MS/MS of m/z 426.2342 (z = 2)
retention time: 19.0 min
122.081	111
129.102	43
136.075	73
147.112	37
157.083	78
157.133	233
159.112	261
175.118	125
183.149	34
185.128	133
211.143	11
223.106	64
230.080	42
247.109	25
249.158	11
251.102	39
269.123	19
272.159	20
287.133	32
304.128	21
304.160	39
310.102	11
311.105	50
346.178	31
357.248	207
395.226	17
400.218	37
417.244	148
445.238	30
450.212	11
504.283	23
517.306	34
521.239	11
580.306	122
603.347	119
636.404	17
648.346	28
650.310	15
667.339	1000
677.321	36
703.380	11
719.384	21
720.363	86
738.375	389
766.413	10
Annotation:
* 175.118 = y1+
* 304.160 = y2+
* 417.244 = y3+
* 580.306 = y4+
* 667.339 = y5+
* 738.375 = y6+
* 185.128 = b2+
* 272.159 = b3+
* 287.133 = y2-NH3+
* 400.218 = y3-NH3+
* 650.310 = y5-NH3+
* 720.363 = y6-H2O+
* 157.133 = a2+
* 223.106 = internal SY-CO
* 251.102 = internal SY
* 136.075 = imm Y
Leading candidate: LASYIER [almost certain]
Molecular formula: C38H62N10O12
Precursor mass error: -1.2 ppm
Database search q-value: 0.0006
Protein's organism: Spironucleus salmonicida

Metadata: Organism: Spironucleus salmonicida. Conditions of this sample: extract: native anti-HA co-immunoprecipitation eluate. Protease for the digest: trypsin. The experiment used Orbitrap Fusion Lumos as its mass spectrometer.